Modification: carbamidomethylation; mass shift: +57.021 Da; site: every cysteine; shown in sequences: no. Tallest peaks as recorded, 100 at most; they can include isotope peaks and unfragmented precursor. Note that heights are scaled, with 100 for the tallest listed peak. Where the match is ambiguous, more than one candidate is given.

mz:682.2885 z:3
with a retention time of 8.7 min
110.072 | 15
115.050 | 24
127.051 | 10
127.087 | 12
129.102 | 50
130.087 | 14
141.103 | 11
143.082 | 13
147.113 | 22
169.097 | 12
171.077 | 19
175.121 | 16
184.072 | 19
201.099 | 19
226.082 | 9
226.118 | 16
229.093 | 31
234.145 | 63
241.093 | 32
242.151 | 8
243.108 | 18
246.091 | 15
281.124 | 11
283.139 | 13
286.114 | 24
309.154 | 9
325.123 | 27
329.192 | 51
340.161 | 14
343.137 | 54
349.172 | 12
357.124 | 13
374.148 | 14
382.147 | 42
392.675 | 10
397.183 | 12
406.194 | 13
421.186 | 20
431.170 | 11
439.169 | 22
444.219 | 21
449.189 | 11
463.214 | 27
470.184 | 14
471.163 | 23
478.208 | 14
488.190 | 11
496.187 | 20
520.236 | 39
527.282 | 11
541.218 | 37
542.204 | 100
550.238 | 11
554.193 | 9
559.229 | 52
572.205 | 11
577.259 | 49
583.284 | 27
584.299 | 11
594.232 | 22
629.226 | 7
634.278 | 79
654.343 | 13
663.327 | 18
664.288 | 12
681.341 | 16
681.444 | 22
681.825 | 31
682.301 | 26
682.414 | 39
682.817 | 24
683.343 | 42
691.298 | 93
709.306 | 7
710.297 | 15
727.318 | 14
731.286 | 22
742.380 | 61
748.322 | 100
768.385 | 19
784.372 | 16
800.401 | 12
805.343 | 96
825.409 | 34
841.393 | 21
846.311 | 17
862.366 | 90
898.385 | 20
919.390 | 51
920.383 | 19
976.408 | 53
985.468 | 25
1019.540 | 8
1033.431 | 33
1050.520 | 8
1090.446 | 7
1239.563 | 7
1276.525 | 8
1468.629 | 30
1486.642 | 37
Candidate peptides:
1) QNMNAPAGGGGGGGGGGGGGGGGGDSK: 99%
Mods: none | Bond coverage: 22 of 26 | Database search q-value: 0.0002 | Order not fixed by the main ion series: Q1-N2, P6-A7
Assigned peaks: int(GG) (115.050), y1-H2O (129.102), y1-NH3 (130.087), int(AP-CO) (141.103), y1 (147.113), int(AP) (169.097), b2-NH3 (226.082), int(PAG) (226.118), int(GGGG) (229.093), y2 (234.145), b2 (243.108), int(NM) (246.091), int(NAP) (283.139), int(PAGGG) (340.161), y3 (349.172), b3-NH3 (357.124), b3 (374.148), int(PAGGGG) (397.183), y4 (406.194), int(NMNA) (431.170), y5 (463.214), b4-H2O (470.184), b4-NH3 (471.163), b4 (488.190), y6 (520.236), b5-H2O (541.218), b5-NH3 (542.204), b5 (559.229), y7 (577.259), y18-NH3 2+ (594.232), y8 (634.278), y9 (691.298), b7-H2O (709.306), b7-NH3 (710.297), b7 (727.318), y10-NH3 (731.286), y10 (748.322), y11 (805.343), y12 (862.366), b10 (898.385), y13 (919.390), y14 (976.408), y15 (1033.431), y16 (1090.446), y22-H2O (1468.629), y22 (1486.642)

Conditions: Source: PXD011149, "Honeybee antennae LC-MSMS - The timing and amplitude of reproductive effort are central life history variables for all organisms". The specimen is from Apis mellifera. Protein cleavage by trypsin. Data acquired on Q Exactive.